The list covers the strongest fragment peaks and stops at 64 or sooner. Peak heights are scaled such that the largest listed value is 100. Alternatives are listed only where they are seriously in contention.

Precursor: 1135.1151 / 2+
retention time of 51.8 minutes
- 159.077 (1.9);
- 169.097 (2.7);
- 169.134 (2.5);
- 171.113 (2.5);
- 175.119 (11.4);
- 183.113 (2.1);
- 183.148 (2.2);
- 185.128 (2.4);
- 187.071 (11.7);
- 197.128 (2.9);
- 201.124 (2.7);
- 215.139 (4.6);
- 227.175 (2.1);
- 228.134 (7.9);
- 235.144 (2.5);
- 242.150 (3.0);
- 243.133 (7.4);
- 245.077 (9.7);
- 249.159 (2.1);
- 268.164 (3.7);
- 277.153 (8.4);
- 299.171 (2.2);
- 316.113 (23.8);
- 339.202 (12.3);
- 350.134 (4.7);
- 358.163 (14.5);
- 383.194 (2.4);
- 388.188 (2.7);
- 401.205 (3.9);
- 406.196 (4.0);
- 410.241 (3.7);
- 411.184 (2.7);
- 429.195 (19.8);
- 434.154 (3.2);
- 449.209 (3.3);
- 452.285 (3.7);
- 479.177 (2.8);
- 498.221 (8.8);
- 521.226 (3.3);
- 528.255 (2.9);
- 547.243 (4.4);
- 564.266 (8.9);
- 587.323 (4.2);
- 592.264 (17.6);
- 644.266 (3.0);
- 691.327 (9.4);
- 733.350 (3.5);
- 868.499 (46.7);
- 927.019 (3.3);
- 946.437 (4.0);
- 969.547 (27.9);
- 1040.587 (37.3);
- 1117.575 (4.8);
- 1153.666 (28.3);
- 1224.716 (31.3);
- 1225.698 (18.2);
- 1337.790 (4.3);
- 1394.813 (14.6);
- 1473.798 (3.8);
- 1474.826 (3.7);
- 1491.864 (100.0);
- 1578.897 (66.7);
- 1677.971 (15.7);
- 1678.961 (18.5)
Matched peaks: y1 +R (175.119); y6 (587.323); y9 +PAL (868.499); y10 +T (969.547); y11 +A (1040.587); y12 +L (1153.666); y13 +A (1224.716); y14 +L (1337.790); y15 +G (1394.813); y16 +P (1491.864); y17 +S (1578.897); y18 +V (1677.971); b2 +AD (187.071); b3 +E (316.113); b4 +L (429.195); b5 +Y (592.264); b6 +V (691.327); y16-NH3 (1474.826); b4-H2O (411.184); a2 (159.077); a4 (401.205); a5 (564.266); int(PA) (169.097); int(GL) (171.113); int(LA) (185.128); int(EL-CO) (215.139); int(LQ) (242.150); int(EL) (243.133); int(DE) (245.077); int(LY-CO) (249.159); int(PGL) (268.164); int(LY) (277.153); int(PGLA) (339.202); int(DEL) (358.163); int(ELY-H2O) (388.188); int(ELY) (406.196); int(PALQ) (410.241); int(PGLAL) (452.285); int(DELY) (521.226); y18 isotope (1678.961)
Candidate: ADELYVSPGLALATPALQAAAAR
Confidence in the match: near certain, 99%
Modifications: none
Formula: C101H165N27O32
Theoretical neutral mass: 2268.2114 Da
Cleavages seen: 15 of 22
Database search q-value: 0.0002
Precursor neutral mass: 2268.216 Da
Order not shown by the fragments: A1-D2, P15-L17, Q18-A22

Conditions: Peptides were generated by digestion with trypsin. MS used: Q Exactive.